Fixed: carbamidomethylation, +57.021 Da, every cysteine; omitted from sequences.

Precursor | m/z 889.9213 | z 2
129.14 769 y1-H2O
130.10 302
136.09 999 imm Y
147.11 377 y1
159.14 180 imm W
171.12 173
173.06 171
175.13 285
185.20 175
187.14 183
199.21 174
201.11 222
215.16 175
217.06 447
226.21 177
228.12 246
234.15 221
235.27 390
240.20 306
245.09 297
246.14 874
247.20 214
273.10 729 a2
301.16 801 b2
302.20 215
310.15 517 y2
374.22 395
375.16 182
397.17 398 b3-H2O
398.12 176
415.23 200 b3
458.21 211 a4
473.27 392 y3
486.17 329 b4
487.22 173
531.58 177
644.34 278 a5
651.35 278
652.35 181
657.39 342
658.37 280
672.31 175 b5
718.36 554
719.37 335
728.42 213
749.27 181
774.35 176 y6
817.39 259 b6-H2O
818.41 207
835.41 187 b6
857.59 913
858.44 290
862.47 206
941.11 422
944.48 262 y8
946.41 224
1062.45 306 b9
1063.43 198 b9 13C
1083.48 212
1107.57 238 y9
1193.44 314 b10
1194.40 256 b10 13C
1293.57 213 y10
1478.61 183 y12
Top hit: HYNAWYGLGMIYYK [secure]
Precursor error: -0.3 ppm
Bond coverage: 11 of 13
Protein: Cell division cycle protein 27 homolog (CDC27, P30260)
Organism: Homo sapiens
Neutral mass: 1777.828 Da

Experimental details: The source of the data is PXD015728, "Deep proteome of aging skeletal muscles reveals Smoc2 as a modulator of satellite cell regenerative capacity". Derived from Homo sapiens. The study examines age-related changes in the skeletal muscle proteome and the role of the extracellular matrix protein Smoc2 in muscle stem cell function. Digest: trypsin. The mass spectrometer was Orbitrap Fusion Lumos. Low-resolution MS/MS; allow 0.5 m/z on fragment masses.